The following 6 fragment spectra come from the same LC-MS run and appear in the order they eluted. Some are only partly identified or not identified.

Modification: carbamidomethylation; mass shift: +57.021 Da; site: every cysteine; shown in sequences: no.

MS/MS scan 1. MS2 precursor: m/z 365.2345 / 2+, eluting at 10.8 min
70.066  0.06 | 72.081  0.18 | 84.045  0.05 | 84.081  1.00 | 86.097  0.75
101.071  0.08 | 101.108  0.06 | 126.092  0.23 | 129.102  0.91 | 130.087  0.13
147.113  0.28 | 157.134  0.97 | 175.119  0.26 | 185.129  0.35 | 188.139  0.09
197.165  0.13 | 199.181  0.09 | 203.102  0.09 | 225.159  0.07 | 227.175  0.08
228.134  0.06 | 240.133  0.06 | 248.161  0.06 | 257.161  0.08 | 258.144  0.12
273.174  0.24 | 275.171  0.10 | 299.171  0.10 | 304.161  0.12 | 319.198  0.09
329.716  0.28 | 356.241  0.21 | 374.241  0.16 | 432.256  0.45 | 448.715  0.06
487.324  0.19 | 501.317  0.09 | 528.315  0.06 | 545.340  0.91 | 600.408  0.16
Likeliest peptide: none found

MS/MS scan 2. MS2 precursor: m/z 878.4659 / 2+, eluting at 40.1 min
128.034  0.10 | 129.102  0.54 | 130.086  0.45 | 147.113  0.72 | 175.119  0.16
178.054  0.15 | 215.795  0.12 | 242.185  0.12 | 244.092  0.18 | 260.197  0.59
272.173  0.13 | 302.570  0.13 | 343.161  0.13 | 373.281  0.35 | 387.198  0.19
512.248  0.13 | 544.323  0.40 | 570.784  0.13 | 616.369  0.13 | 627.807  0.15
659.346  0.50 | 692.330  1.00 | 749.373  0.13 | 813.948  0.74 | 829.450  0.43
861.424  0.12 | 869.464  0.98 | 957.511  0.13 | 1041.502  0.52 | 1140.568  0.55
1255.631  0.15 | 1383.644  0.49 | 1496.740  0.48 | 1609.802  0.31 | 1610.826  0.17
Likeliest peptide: ETRPENQSVVNELLK (95%)
Peak identities: 692.330: b12 2+, 869.464: p-H2O 2+, 813.948: y14 2+, 147.113: y1, 260.197: y2, 1140.568: b10, 129.102: y1-H2O, 1041.502: b9, 1383.644: b12, 1496.740: b13, 130.086: y1-NH3, 373.281: y3, 1609.802: b14, 387.198: b3, 244.092: internal EN, 627.807: b11 2+, 570.784: b10 2+, 512.248: b9-H2O 2+, 343.161: internal VNE, 616.369: y5, 242.185: y2-H2O

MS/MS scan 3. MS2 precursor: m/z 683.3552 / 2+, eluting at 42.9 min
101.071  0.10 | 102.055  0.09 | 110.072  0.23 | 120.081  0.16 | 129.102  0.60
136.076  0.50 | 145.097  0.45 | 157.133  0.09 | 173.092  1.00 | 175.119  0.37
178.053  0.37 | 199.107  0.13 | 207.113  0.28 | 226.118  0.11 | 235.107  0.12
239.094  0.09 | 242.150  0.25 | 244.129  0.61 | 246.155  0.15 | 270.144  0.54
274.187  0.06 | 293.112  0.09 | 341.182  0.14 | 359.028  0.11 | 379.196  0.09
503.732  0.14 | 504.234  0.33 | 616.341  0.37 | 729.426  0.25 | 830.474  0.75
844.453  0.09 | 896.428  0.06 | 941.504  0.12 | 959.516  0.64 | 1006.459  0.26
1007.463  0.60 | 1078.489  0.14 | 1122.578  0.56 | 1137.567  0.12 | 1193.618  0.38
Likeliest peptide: no peptide assigned

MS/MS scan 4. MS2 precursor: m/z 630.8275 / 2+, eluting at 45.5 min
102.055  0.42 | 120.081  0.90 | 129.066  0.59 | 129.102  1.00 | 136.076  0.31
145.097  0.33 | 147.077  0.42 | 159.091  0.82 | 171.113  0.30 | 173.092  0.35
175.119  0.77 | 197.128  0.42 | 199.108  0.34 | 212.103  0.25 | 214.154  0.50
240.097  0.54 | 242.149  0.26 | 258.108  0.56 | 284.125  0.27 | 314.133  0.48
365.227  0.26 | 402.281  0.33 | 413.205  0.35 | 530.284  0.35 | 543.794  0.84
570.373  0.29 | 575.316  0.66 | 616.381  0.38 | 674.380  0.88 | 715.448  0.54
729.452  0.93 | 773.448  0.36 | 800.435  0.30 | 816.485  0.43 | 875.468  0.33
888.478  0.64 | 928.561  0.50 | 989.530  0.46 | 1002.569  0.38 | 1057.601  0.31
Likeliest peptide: SSPTDVVTALDR (98%)
Peak identities: 674.380: y6, 543.794: y10 2+, 175.119: y1, 575.316: y5, 888.478: y8, 314.133: internal PTD, 989.530: y9, 147.077: a2, 773.448: y7, 413.205: internal PTDV

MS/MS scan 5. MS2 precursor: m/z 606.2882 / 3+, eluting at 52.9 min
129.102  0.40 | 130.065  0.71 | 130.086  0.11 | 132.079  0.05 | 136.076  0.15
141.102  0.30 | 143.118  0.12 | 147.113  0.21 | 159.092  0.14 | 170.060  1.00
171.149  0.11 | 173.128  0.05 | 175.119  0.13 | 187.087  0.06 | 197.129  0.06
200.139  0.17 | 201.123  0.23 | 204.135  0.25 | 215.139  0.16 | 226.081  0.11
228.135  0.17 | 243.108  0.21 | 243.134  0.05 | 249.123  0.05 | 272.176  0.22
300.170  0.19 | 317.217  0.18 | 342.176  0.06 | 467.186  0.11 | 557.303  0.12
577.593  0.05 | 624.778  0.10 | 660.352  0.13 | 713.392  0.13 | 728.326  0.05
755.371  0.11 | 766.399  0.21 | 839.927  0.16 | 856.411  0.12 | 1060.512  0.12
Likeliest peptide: no reliable match

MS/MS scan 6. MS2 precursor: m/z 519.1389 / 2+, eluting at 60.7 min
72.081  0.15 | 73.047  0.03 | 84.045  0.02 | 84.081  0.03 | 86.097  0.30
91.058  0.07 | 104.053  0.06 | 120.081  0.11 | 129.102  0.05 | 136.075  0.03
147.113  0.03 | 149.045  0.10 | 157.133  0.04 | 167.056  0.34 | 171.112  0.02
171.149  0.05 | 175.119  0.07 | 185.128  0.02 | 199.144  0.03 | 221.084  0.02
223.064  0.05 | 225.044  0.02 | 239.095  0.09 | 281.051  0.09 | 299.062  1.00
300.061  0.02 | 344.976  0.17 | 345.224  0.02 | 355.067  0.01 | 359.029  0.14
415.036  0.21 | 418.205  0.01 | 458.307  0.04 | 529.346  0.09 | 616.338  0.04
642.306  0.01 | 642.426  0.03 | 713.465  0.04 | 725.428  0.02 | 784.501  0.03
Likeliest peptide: not identified

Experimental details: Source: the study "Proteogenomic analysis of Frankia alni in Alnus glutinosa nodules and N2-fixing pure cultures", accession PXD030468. Sampled organism(s): Frankia alni. Sample details: strain: ACN14a. Digest: trypsin. Acquired on Q Exactive HF.